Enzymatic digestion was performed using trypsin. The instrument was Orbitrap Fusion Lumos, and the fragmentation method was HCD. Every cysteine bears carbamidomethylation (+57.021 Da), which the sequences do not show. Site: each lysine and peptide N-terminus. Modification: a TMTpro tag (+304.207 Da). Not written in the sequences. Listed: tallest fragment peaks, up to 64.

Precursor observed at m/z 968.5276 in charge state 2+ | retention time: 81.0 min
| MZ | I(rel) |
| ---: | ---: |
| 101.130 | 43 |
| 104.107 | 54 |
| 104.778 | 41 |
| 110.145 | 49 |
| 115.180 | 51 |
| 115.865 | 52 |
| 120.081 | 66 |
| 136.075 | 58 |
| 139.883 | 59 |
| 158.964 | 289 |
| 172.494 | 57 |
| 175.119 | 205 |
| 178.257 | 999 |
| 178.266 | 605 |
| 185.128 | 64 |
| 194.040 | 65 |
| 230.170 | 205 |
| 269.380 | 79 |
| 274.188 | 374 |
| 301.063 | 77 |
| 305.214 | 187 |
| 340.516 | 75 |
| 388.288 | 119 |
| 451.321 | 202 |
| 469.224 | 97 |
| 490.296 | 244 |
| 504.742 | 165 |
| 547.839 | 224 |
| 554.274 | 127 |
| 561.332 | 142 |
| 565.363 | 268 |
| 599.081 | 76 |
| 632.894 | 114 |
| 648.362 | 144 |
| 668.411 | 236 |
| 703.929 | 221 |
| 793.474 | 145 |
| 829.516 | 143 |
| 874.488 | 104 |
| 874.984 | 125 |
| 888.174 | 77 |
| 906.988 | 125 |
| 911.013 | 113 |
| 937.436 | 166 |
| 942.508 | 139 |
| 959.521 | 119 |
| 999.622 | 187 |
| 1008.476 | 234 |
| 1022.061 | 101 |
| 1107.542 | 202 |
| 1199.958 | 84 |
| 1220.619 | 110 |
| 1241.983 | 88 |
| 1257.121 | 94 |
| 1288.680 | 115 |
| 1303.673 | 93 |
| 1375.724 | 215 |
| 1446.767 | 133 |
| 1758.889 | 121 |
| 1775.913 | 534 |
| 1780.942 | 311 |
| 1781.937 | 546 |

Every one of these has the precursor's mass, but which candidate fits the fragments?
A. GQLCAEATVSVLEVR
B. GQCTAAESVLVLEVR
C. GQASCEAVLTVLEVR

The answer is GQASCEAVLTVLEVR, option C.

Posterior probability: 99%
Ions assigned: [(274.188, "y2"), (490.296, "b2"), (1008.476, "b7"), (1375.724, "y12"), (175.119, "y1"), (1107.542, "b8"), (305.214, "intact tag"), (999.622, "y9"), (937.436, "b6"), (648.362, "b4"), (829.516, "y7"), (561.332, "b3"), (1446.767, "y13"), (959.521, "p-H2O²⁺"), (1220.619, "b9"), (1303.673, "b10-H2O")]